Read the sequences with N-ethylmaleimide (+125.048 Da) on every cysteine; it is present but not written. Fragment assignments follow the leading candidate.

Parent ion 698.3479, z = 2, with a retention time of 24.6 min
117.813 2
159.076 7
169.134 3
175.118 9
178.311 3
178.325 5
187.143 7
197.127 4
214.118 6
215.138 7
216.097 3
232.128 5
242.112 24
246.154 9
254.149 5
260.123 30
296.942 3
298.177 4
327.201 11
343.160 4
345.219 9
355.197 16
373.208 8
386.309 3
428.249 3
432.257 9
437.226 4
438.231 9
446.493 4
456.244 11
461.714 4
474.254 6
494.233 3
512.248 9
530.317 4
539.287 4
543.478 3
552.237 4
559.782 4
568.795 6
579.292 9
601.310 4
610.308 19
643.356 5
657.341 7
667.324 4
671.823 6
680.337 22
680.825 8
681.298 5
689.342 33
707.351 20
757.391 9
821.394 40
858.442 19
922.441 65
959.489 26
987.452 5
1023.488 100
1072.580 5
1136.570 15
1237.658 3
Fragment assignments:
y1: 175.12
y2: 246.15
y4: 432.26
y5: 579.29
y6: 707.35
y7: 821.39
y8: 922.44
y9: 1023.49
y9++: 512.25
y10: 1136.57
y10++: 568.80
b2: 159.08
b3: 260.12
b4: 373.21
b5: 474.25
b7: 689.34
y6-CH4SO: 643.36
y7-CH4SO: 757.39
y8-CH4SO: 858.44
y9-CH4SO: 959.49
y10-CH4SO: 1072.58
y10-H2O++: 559.78
y11-H2O++: 610.31
b3-H2O: 242.11
b4-H2O: 355.20
b5-H2O: 456.24
a3: 232.13
internal TL-CO: 187.14
internal TL-H2O: 197.13
internal TL: 215.14
internal TN: 216.10
Proposed peptide: TGTLTTNQM[Oxidation]SVAR
Confidence: 99%
Could also be: none
Elemental formula: C55H98N18O22S | Theoretical neutral mass: 1394.6824 Da | Error: -0.8 ppm | Intensity explained: 77% | Cleavages seen: 10 of 12 | Observed mass: 1394.681 Da | Order not shown by the fragments: T1-G2, S10-V11

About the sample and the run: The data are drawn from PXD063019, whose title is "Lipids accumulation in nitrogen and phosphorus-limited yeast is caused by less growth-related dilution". Species listed for the study: Yarrowia lipolytica and Rhodotorula toruloides. Sample conditions: strain: IFO0880; material: cells; method: label-free data-dependent acquisition, Orbitrap Fusion Lumos. The sample was digested using trypsin. Fragmented by HCD.